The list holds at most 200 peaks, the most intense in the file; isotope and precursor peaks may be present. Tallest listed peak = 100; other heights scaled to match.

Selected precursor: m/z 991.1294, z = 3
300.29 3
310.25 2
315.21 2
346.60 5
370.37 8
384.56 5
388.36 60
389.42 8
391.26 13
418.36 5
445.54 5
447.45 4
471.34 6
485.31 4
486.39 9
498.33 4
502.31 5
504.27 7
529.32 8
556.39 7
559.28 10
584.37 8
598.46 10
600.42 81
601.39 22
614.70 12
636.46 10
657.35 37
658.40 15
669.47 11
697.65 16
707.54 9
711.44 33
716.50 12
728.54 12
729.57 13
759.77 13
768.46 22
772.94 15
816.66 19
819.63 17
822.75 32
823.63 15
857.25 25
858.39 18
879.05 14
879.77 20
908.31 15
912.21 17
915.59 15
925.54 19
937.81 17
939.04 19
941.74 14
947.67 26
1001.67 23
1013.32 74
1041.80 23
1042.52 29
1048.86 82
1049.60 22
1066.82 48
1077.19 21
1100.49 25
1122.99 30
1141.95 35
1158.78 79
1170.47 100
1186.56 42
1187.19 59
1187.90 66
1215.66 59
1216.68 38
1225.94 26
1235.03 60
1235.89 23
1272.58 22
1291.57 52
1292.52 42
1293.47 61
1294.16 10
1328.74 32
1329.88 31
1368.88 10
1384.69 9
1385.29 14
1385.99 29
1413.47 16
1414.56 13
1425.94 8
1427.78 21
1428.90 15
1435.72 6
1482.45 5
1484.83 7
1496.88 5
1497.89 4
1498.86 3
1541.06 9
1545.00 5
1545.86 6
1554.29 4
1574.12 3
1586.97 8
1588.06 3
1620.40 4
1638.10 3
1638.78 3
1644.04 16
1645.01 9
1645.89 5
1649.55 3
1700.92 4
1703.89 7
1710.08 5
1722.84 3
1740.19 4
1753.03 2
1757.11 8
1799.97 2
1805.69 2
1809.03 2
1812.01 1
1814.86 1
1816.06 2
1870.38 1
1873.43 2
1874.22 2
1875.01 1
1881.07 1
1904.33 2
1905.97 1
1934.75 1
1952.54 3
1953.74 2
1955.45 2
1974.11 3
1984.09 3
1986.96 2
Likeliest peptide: FGE[+57.0215]LEGWAPSHYLVLDENEQPDPSGK - tentative, 55%; [+57.0215]-FGELEGWAPSHYLVLDENEQPDPSGK - speculative, 15%; another sequence or form - speculative, 30%
The fragments leave the site open.
Peak assignments (best match):
388.36 → y4
600.42 → y6
728.54 → y7
1100.49 → y10
1215.66 → y11
1328.74 → y12
1427.78 → y13
1541.06 → y14
1703.89 → y15
614.70 → y16+++
1013.32 → y18++
1048.86 → y19++
1141.95 → y20++
1170.47 → y21++
1291.57 → y23++
391.26 → b3
504.27 → b4
947.67 → b8
716.50 → b12++
1545.00 → b13
772.94 → b13++
1644.04 → b14
822.75 → b14++
1757.11 → b15
879.05 → b15++
1122.99 → b19++
1186.56 → b20++
1413.47 → b25++
370.37 → y4-H2O
485.31 → y5-H2O
912.21 → y16-H2O++
1235.03 → y22++ or b21++
389.42 → y4 13C
601.39 → y6 13C
1216.68 → y11 13C
1329.88 → y12 13C
1428.90 → y13 13C
1545.86 → b13 13C
1645.01 → b14 13C

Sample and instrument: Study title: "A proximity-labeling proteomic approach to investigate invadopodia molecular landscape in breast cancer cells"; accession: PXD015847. The origin of the sample is Homo sapiens. Recorded for this sample: strain: MDA-MB-231; material: cells; extract: avidin pulldown of biotinylated proteins. enzyme=trypsin. Measurements were performed with LTQ Orbitrap Velos as the instrument. Fragments were measured at unit resolution, so match them within 0.5 m/z.